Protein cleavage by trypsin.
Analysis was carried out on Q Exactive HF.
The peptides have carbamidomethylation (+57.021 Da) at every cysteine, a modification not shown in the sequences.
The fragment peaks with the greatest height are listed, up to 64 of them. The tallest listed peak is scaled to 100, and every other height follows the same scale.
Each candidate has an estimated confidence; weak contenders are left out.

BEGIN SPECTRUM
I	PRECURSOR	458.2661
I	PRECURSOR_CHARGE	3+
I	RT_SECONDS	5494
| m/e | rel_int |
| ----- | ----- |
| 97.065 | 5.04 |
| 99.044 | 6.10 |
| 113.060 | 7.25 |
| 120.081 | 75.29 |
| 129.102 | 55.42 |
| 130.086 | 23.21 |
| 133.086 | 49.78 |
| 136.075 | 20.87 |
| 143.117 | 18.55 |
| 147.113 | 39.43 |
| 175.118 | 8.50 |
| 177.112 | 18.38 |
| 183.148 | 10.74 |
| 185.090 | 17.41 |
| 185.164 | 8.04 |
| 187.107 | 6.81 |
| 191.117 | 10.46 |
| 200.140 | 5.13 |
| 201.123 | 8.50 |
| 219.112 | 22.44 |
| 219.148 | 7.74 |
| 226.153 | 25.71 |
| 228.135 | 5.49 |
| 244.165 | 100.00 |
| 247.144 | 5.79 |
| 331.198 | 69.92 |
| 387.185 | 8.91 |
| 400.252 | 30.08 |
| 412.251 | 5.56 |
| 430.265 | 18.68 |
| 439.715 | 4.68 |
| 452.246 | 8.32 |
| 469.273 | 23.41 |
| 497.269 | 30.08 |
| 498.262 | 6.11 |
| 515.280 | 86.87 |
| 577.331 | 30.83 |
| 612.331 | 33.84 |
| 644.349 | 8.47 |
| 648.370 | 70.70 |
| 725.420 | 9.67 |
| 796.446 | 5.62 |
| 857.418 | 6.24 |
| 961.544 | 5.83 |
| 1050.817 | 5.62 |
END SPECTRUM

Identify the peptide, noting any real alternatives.
KTGIDPLAFVSPK (confidence 0.99)

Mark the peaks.
imm F 120.08, y1-H2O 129.10, y1-NH3 130.09, y1 147.11, internal SP 185.09, internal VS 187.11, internal AF-CO 191.12, internal AF 219.11, internal FV-CO 219.15, y2-H2O 226.15, y2 244.17, internal FV 247.14, y3 331.20, internal TGID 387.19, b4 400.25, y4-H2O 412.25, y4 430.27, b5-H2O 497.27, b5-NH3 498.26, b5 515.28, y5 577.33, b6 612.33, y6 648.37, b7 725.42, b8 796.45

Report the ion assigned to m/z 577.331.
Peak at m/z 577.331, assigned y5: the last 5 residues (FVSPK), charge 1+.

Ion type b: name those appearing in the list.
b4, b5, b6, b7 and b8.